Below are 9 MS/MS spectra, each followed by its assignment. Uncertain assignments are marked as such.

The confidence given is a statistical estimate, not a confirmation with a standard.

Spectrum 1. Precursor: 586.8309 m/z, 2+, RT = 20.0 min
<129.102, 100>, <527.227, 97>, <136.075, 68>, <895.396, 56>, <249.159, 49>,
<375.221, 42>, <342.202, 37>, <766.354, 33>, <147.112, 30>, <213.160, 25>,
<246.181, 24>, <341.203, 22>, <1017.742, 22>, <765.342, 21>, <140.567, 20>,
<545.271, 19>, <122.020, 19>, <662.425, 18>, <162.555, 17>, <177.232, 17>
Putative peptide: none found

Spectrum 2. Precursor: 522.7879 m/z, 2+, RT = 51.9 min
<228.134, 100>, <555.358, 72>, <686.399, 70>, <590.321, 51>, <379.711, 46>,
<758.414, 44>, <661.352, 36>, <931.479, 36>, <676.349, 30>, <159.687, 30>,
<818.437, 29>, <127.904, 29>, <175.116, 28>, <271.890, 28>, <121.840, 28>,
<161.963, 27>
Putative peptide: LNMMALVPR
Confidence in the match: 95%
Alternative assignments: -
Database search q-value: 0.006
Species: Caenorhabditis elegans
Assigned peaks: 175.116 -> y1; 228.134 -> b2; 555.358 -> y5; 686.399 -> y6; 931.479 -> y8

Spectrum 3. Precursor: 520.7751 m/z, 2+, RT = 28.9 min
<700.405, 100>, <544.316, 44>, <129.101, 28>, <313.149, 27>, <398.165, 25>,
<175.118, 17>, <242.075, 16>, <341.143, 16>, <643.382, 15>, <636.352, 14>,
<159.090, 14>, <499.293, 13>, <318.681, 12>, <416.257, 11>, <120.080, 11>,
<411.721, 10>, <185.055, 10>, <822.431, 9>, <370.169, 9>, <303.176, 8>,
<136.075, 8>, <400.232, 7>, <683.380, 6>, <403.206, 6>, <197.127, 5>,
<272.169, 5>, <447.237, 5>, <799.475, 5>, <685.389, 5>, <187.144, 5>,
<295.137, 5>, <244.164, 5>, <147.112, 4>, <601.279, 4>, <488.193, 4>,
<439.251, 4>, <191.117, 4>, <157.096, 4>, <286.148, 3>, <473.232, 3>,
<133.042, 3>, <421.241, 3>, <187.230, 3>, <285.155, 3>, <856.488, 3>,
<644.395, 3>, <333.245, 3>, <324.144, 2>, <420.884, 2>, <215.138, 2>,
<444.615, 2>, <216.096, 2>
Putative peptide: FAWHVQPR
Confidence in the match: 98%
Alternative assignments: -
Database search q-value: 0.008
Species: Caenorhabditis elegans
Assigned peaks: 120.080 -> imm(F); 159.090 -> imm(W); 175.118 -> y1; 191.117 -> a2; 272.169 -> y2; 318.681 -> y5++; 400.232 -> y3; 403.206 -> y6-NH3++; 411.721 -> y6++; 447.237 -> y7++; 499.293 -> y4; 636.352 -> y5; 822.431 -> y6

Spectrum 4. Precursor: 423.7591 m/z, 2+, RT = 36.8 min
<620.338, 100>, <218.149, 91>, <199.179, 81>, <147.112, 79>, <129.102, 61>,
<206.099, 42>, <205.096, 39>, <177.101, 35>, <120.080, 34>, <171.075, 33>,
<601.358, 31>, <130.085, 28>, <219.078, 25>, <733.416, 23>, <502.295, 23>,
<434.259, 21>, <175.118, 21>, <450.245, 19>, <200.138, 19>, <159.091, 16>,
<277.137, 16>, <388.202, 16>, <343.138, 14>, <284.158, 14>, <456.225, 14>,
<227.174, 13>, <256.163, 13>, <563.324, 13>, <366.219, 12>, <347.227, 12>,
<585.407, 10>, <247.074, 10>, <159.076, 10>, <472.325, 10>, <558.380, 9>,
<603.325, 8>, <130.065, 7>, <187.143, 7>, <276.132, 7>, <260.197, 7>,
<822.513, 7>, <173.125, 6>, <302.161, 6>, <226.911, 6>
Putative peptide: IIWSSIK
Confidence in the match: 98%
Alternative assignments: -
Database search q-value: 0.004
Species: Caenorhabditis elegans
Assigned peaks: 129.102 -> y1-H2O; 130.085 -> y1-NH3; 147.112 -> y1; 159.091 -> imm(W); 199.179 -> a2; 227.174 -> b2; 260.197 -> y2; 302.161 -> y5-NH3++; 347.227 -> y3; 434.259 -> y4; 620.338 -> y5; 733.416 -> y6

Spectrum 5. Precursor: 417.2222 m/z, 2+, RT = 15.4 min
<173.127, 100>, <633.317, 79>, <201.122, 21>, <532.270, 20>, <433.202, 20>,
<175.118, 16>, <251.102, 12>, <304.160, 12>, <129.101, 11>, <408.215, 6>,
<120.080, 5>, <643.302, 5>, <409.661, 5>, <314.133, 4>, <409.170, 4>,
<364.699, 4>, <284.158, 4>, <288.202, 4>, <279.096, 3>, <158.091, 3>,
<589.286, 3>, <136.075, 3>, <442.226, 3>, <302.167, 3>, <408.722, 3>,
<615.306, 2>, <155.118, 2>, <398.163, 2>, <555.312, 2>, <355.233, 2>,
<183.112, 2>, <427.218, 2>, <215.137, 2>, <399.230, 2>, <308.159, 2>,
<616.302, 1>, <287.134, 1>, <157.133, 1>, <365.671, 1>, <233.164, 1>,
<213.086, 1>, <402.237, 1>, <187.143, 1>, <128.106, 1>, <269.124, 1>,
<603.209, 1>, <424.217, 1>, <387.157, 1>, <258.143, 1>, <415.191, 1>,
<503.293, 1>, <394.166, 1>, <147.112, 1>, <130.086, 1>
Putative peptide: SLTVEER
Confidence in the match: 85%
Alternative assignments: something else (confidence 15%)
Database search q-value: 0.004
Species: Caenorhabditis elegans
Assigned peaks: 158.091 -> y1-NH3; 173.127 -> a2; 175.118 -> y1; 183.112 -> b2-H2O; 187.143 -> int. LT-CO; 201.122 -> b2; 215.137 -> int. LT; 284.158 -> b3-H2O; 287.134 -> y2-NH3; 302.167 -> b3; 304.160 -> y2; 308.159 -> y5-H2O++; 364.699 -> y6-H2O++; 408.215 -> prec-H2O++; 415.191 -> y3-H2O; 433.202 -> y3; 532.270 -> y4; 615.306 -> y5-H2O; 633.317 -> y5

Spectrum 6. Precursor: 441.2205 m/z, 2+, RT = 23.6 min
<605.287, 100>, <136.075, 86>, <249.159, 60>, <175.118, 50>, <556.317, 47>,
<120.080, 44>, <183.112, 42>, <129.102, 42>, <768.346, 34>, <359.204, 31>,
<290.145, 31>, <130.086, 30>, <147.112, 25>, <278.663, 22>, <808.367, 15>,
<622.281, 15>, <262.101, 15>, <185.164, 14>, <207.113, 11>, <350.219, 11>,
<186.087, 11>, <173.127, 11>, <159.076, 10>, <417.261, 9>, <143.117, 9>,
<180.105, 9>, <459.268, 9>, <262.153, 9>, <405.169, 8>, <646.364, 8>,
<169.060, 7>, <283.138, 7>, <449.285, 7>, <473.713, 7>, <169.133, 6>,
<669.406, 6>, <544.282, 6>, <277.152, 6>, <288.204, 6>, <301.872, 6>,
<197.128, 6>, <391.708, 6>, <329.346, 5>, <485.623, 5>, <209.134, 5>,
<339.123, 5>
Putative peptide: LYSIDDR
Confidence in the match: 75%
Alternative assignments: something else (confidence 25%)
Assigned peaks: 136.075 -> imm(Y); 175.118 -> y1; 249.159 -> a2; 277.152 -> b2; 290.145 -> y2; 405.169 -> y3; 605.287 -> y5; 768.346 -> y6

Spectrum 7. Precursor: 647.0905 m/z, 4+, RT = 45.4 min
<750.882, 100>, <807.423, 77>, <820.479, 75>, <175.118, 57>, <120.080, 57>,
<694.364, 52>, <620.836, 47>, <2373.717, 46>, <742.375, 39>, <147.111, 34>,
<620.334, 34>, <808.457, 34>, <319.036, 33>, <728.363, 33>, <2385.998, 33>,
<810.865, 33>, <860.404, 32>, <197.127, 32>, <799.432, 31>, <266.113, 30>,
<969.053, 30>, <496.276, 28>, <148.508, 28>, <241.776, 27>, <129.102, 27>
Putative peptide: EKNLENMILNFGPQHPAAHGVLR
Confidence in the match: 90%
Alternative assignments: -
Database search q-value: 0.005
Assigned peaks: 120.080 -> imm(F); 175.118 -> y1; 620.334 -> y12++; 620.836 -> y12++ iso1; 728.363 -> b6; 742.375 -> b13-NH3++; 750.882 -> b13++; 807.423 -> y15++; 820.479 -> y8

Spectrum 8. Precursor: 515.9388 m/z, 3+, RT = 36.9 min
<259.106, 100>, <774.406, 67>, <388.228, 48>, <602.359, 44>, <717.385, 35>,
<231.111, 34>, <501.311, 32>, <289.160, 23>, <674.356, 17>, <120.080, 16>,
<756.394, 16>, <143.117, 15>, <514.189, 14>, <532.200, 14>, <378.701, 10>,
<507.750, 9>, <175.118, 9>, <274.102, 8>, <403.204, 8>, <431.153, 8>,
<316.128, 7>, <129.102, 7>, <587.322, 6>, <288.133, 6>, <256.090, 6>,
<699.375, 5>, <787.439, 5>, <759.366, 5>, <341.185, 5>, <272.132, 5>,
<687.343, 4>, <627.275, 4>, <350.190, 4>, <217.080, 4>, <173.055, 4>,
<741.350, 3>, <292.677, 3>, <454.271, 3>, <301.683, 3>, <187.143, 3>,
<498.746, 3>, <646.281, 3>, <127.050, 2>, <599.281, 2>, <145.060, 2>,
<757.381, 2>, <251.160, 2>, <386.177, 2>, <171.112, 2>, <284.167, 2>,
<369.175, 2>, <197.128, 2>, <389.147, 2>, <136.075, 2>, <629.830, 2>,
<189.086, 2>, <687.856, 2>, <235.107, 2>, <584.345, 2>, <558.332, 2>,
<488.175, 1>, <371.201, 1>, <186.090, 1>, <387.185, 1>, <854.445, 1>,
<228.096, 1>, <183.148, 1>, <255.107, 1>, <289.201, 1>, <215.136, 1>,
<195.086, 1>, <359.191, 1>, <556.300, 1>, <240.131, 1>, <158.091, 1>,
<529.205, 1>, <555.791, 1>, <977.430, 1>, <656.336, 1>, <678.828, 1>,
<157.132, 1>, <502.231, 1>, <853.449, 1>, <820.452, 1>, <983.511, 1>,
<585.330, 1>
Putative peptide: EKC(+57.02)EVIISALNGGR
Confidence in the match: 85%
Alternative assignments: something else (confidence 15%)
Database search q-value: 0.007
Species: Caenorhabditis elegans
Assigned peaks: 158.091 -> y1-NH3; 175.118 -> y1; 240.131 -> b2-H2O; 272.132 -> y3-NH3; 289.160 -> y3; 386.177 -> y4-NH3; 403.204 -> y4; 529.205 -> b4-H2O; 556.300 -> y11-NH3++; 587.322 -> y6; 646.281 -> b5; 656.336 -> y7-H2O; 674.356 -> y7; 741.350 -> b6-H2O; 759.366 -> b6; 787.439 -> y8; 854.445 -> b7-H2O

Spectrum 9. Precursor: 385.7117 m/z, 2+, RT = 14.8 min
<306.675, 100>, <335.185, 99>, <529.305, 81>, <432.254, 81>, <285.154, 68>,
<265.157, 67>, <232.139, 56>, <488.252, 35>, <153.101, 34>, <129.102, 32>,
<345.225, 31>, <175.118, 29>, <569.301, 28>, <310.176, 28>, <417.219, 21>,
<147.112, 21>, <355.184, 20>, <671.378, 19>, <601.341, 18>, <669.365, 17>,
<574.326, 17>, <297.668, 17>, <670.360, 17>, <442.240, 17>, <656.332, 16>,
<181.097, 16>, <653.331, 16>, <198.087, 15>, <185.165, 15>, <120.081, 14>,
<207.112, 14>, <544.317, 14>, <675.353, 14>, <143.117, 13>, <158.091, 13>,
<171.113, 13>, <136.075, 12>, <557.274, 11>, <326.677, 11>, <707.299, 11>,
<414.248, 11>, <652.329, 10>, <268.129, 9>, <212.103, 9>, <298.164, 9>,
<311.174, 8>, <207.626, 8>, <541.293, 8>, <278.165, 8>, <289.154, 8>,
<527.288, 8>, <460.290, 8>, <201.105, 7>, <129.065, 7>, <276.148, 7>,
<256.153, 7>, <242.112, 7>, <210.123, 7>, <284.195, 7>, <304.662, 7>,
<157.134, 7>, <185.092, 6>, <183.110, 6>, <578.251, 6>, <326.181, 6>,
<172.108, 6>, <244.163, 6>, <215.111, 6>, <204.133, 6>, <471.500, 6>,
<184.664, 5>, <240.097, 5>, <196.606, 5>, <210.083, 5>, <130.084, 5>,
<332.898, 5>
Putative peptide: no peptide assigned

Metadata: The sample was obtained from Caenorhabditis elegans. Embryo extracts incubated with GFP-Trap beads, washed, boiled in SDS buffer, SDS-PAGE and in-gel digestion; nanoLC (C18, 73-min gradient) on Orbitrap Exploris 480 with FAIMS Pro (CV -45/-65), DDA, label-free quantification. Protease used: trypsin. Mass spectrometer: Orbitrap Exploris 480. Fragmentation method: HCD.